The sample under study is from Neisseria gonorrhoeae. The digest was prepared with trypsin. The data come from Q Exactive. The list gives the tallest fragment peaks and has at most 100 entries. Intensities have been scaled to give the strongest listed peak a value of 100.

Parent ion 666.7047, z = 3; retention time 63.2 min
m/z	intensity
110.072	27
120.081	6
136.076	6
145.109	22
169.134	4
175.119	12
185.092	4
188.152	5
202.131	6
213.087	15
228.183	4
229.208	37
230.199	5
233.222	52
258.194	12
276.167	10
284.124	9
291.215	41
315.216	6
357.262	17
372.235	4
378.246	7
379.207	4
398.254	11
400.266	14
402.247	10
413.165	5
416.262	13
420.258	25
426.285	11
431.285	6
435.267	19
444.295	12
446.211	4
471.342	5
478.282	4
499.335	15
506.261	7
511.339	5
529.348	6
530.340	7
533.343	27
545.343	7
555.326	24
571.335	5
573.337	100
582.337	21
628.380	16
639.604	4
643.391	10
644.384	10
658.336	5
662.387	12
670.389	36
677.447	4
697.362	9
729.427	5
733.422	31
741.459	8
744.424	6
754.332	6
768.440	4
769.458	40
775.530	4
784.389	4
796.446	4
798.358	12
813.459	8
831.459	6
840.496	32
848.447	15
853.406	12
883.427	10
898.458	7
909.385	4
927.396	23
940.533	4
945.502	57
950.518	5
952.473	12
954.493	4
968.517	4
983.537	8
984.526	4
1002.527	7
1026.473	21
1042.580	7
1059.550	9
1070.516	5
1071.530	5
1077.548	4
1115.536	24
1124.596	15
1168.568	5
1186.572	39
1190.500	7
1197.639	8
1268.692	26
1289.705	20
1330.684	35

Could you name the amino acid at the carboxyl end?
K = lysine.

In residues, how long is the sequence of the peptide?
A total of 16 residues.

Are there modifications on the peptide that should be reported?
Yes, it is modified: an iTRAQ 4-plex tag on the N-terminus and an iTRAQ 4-plex tag on K16.

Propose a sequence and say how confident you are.
(+144.10)-LVSEPVAVNPDAELEK(+144.10) (very high)

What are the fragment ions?
291.22 = y1; 420.26 = y2; 533.34 = y3; 662.39 = y4; 733.42 = y5; 848.45 = y6; 945.50 = y7; 1059.55 = y8; 258.19 = b1; 357.26 = b2; 444.30 = b3; 573.34 = b4; 670.39 = b5; 769.46 = b6; 840.50 = b7; 402.25 = y2-H2O; 426.29 = b3-H2O; 555.33 = b4-H2O; 230.20 = a1; 545.34 = a4; 741.46 = a6; 284.12 = internal PDA; 413.17 = internal PDAE; 145.11 = whole tag
Likely interfering peptide: (+144.10)-GITINTSHVEYETETR, charge 3, m/z 665.34; its peaks: 175.12 = y1; 276.17 = y2; 315.22 = b2; 416.26 = b3; 506.26 = y4; 529.35 = b4; 643.39 = b5; 798.36 = y6; 1026.47 = y8